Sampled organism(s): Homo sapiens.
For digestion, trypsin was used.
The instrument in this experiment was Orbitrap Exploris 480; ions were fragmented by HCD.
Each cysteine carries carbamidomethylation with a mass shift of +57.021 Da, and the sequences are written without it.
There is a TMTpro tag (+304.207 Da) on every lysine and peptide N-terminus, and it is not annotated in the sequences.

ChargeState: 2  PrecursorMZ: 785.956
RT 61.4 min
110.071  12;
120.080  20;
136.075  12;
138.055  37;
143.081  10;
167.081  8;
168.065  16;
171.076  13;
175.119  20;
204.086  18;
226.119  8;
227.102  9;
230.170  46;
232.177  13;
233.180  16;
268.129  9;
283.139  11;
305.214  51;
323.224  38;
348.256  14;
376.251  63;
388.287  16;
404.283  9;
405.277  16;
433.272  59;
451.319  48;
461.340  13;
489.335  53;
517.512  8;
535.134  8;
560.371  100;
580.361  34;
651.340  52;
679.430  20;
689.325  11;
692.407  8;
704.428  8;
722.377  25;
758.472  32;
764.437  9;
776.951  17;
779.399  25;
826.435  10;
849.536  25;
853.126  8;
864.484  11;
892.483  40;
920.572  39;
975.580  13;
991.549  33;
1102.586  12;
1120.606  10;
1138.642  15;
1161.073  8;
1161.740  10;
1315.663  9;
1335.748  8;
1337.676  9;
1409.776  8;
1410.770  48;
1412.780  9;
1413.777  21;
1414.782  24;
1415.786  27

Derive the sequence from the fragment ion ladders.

The neutral mass is 1569.897 Da for the 2+ precursor at m/z 785.956.

y-ion ladder, read starting at the C-terminus, from H2O plus a proton (19.018):
y1 451.319: +432.301 = K(+304.21)
y2 580.361: +129.042 = E
y3 679.430: +99.069 = V
y5 849.536: +170.106 = perhaps A + V, or G + L/I (order unknown)
y6 920.572: +71.036 = A
y ion 1138.642: +218.070 = perhaps A + M(+15.99), or M + S (order unknown)
Last y ion to MH+: 432.26 = Q with the terminal +304.21

Take a proton (1.007) as the start and read the b series from the N-terminus:
b1 433.272: +432.265 = Q with the terminal +304.21
b ion 651.340: +218.068 = perhaps A + M(+15.99), or M + S (order unknown)
b ion 722.377: +71.037 = A
b ion 779.399: +57.022 = G
b ion 892.483: +113.084 = L/I
b ion 991.549: +99.066 = V
Subtracting water and the last b ion from MH+: 561.35 = perhaps E + K(+304.21) (order unknown)

Reading, N- to C-terminus: Q<218.068>AGLVEK (unresolved stretches are given as masses). L = Leu or Ile.

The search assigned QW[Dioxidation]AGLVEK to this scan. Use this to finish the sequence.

W[Dioxidation] accounts for the 218.068 gap (calc. 218.069).
Peptide mass: 1569.901 Da (calculated).

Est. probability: 0.90
Annotation: 451.319: y1 | 580.361: y2 | 679.430: y3 | 849.536: y5 | 920.572: y6 | 1138.642: y7 | 433.272: b1 | 651.340: b2 | 722.377: b3 | 779.399: b4 | 892.483: b5 | 991.549: b6 | 1102.586: b7-H2O | 405.277: a1 | 864.484: a5 | 776.951: parent-H2O²⁺ | 305.214: tag ion